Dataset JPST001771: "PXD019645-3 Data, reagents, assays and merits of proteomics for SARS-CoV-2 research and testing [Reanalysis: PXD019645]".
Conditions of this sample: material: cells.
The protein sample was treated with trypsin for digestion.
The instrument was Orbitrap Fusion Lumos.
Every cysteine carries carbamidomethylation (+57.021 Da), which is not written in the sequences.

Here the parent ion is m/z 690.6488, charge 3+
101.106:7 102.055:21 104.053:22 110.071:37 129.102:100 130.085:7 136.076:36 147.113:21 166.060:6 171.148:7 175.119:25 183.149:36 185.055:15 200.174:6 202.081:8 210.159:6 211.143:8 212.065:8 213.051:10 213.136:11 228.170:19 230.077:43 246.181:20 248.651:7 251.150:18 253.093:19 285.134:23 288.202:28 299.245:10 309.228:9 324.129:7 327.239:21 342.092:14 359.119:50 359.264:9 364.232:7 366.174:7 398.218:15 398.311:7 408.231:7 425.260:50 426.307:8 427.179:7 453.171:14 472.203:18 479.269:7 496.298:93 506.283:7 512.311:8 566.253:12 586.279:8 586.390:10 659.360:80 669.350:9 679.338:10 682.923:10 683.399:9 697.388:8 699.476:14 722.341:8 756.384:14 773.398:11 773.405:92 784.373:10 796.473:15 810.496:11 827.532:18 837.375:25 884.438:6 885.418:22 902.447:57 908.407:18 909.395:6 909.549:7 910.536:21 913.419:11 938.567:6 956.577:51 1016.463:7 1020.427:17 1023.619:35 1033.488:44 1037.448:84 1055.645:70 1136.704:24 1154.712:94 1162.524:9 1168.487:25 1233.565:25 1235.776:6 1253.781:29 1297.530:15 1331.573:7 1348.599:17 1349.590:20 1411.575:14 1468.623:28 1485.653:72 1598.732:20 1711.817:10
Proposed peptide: DNELLHDAEMENYAHLR [high]
Modified residues: none
Mass error: -1.3 ppm
Explained intensity: 58%
Backbone bonds with an ion: 15 of 16
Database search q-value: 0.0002
Precursor neutral mass: 2068.925 Da
Order taken from the database: D1-N2
Interpreted peaks: immonium E = 102.055 | immonium M = 104.053 | immonium H = 110.071 | immonium Y = 136.076 | y1 = 175.119 | a2 = 202.081 | b2-H2O = 212.065 | b2-NH3 = 213.051 | y3++ = 213.136 | b2 = 230.077 | y4++ = 248.651 | int(LH) = 251.150 | int(HD) = 253.093 | y2 = 288.202 | int(HDA) = 324.129 | b3-NH3 = 342.092 | b3 = 359.119 | int(LLH) = 364.232 | int(LHD) = 366.174 | y3-NH3 = 408.231 | y3 = 425.260 | int(HDAE) = 453.171 | b4 = 472.203 | y4-NH3 = 479.269 | y4 = 496.298 | y5 = 659.360 | b6 = 722.341 | y6-NH3 = 756.384 | y6 = 773.405 | b7 = 837.375 | y7-H2O = 884.438 | y7-NH3 = 885.418 | y7 = 902.447 | b8 = 908.407 | y8-NH3 = 1016.463 | b9-NH3 = 1020.427 | y8 = 1033.488 | b9 = 1037.448 | y9 = 1162.524 | b10 = 1168.487 | y10 = 1233.565 | b11 = 1297.530 | y11-NH3 = 1331.573 | y11 = 1348.599 | b12 = 1411.575 | y12-NH3 = 1468.623 | y12 = 1485.653 | y13 = 1598.732 | y14 = 1711.817